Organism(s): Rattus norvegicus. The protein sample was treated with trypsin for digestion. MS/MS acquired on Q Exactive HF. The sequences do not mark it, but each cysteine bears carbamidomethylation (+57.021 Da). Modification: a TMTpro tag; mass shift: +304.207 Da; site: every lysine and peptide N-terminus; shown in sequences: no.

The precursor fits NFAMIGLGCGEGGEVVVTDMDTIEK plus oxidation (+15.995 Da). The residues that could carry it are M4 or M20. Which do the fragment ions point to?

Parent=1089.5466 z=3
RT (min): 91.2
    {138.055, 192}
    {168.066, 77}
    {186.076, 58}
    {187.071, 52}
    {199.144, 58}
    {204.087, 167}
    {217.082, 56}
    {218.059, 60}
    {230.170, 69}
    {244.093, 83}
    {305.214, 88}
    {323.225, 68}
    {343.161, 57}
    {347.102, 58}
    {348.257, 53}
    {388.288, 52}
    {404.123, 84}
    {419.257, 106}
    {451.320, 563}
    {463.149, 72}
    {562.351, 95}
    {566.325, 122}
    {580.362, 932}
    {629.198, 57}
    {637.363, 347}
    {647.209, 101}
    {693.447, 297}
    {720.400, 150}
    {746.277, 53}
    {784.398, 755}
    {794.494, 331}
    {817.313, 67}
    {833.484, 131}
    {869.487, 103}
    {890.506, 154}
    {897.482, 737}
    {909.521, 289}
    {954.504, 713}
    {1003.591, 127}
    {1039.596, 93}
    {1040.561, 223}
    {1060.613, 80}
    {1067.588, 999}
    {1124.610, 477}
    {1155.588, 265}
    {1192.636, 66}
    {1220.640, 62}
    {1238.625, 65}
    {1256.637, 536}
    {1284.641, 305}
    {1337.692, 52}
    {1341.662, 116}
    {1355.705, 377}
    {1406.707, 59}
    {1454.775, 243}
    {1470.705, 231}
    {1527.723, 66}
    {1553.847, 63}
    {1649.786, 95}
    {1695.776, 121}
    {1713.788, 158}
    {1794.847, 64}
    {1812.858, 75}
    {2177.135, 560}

Modified at M4: NFAM[Oxidation]IGLGCGEGGEVVVTDMDTIEK. The ions b4+ at 784.398, b5+ at 897.482 and b7+ at 1067.588 fit M4 and not M20.

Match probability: 99%
Interpreted peaks: 1067.588 = b7+; 580.362 = y2+; 784.398 = b4+; 897.482 = b5+; 954.504 = b6+; 451.320 = y1+; 1256.637 = y8+; 1124.610 = b8+; 1355.705 = y9+; 637.363 = b3+; 794.494 = y4+; 1284.641 = b9+; 693.447 = y3+; 909.521 = y5+; 1155.588 = y7+; 1454.775 = y10+; 1470.705 = b11+; 1040.561 = y6+; 1713.788 = b14+; 890.506 = b6-CH4SO+; 720.400 = b4-CH4SO+; 833.484 = b5-CH4SO+; 1003.591 = b7-CH4SO+; 566.325 = b2+; 1695.776 = b14-H2O+; 1341.662 = b10+; 419.257 = b1+; 869.487 = a5+; 1649.786 = b14-CH4SO+; 562.351 = y2-H2O+; 1039.596 = a7+; 305.214 = whole tag; 404.123 = GCGE internal; 244.093 = GEG internal; 1060.613 = b8-CH4SO+; 1812.858 = b15+; 463.149 = TDMD internal; 1527.723 = b12+; 1238.625 = y8-H2O+; 1794.847 = b15-H2O+; 1553.847 = y11+; 1220.640 = b9-CH4SO+; 218.059 = GC internal; 1406.707 = b11-CH4SO+; 199.144 = VV internal; 347.102 = CGE internal; 343.161 = GGEV internal; 217.082 = TD internal; 1337.692 = y9-H2O+; 187.071 = GE internal